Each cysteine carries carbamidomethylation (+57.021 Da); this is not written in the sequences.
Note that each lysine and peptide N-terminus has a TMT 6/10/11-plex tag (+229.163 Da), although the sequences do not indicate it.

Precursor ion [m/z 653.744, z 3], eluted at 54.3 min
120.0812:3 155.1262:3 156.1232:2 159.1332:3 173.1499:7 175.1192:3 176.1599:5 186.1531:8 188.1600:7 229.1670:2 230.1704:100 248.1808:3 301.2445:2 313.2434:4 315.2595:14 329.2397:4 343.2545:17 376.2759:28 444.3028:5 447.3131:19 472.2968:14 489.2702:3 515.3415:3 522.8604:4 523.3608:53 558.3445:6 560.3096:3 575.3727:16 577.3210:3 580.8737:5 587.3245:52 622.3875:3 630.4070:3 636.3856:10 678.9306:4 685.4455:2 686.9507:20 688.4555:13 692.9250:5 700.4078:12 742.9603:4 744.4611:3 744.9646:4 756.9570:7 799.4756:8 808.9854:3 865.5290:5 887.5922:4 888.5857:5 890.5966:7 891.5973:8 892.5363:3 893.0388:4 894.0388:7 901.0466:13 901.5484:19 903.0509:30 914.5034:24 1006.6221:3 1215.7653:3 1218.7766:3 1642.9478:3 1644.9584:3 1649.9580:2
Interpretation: LQ[Deamidated]DLVDKLQAK
Posterior probability: 0.99
Monoisotopic mass: 1958.2021 Da | Bonds covered: 10 of 10 | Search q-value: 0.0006
Fragment assignments: 230.17 (tag ion), 315.26 (a1), 343.25 (b1), 376.28 (y1), 444.30 (a2), 447.31 (y2), 472.30 (b2), 523.36 (y5^2), 558.34 (y3-NH3), 575.37 (y3), 580.87 (y6^2), 587.32 (b3), 630.41 (y7^2), 636.39 (b7^2), 685.45 (int LVDK), 686.95 (y8^2), 688.46 (y4), 692.93 (b8^2), 700.41 (b4), 744.46 (y9^2), 744.96 (y9^2 13C), 756.96 (b9^2), 799.48 (b5), 808.99 (y10^2), 914.50 (b6)

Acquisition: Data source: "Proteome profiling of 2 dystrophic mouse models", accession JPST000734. Sample origin: Mus musculus. Conditions of this sample: strain: C57BL/6 background; material: tibialis anterior muscle; health: mixed: healthy and Duchenne muscular dystrophy models; time: 16 weeks of age; multiplexed genotypes: wild type, mdx, mdx52 (3 mice each); fraction: IEF fraction 52. Proteolysis was carried out with trypsin. Instrument: Q Exactive (fragmentation by HCD).